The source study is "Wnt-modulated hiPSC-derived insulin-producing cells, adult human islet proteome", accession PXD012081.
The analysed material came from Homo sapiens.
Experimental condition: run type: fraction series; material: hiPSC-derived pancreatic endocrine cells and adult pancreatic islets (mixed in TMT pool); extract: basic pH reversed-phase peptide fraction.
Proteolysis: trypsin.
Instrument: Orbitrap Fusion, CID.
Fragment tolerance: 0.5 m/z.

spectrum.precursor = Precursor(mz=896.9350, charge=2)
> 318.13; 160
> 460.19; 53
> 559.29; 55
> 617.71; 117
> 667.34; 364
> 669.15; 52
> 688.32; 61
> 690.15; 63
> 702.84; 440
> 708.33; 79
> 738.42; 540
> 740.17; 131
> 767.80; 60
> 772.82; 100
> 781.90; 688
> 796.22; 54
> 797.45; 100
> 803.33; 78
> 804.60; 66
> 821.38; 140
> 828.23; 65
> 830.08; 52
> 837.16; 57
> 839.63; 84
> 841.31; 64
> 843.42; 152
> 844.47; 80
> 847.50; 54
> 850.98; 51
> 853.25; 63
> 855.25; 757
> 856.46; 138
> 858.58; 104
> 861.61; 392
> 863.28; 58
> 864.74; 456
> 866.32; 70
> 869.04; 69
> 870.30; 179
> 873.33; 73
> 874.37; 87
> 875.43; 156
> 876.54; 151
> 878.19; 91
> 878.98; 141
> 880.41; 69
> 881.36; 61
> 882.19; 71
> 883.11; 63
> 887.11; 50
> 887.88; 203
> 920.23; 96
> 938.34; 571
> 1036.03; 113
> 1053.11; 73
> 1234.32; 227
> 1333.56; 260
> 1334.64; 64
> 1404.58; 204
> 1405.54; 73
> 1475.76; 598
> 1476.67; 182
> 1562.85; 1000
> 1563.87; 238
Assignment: (tmt)-YFEADPPGQVAASPD
Assignment confidence: confident
Calculated monoisotopic mass: 1791.8518 Da; Error: +2.0 ppm; Backbone bonds with an ion: 8 of 14; Source protein: 5-hydroxymethyl-dUMP N-hydrolase (DNPH1, O43598); Protein positions: 157-171; Peptide ends: one end was not made by the enzyme; Stretches of unproven order: Y1-A4, P7-Q9, P14-D15
Peak annotations:
318.13,y3
460.19,y5
559.29,y6
740.17,b4
837.16,b5-H2O
841.31,y9
855.25,b5
887.88,precursor-H2O++
920.23,y10-H2O
938.34,y10
1234.32,b9
1333.56,b10
1334.64,b10 iso1
1404.58,b11
1405.54,b11 iso1
1475.76,b12
1476.67,b12 iso1
1562.85,b13
1563.87,b13 iso1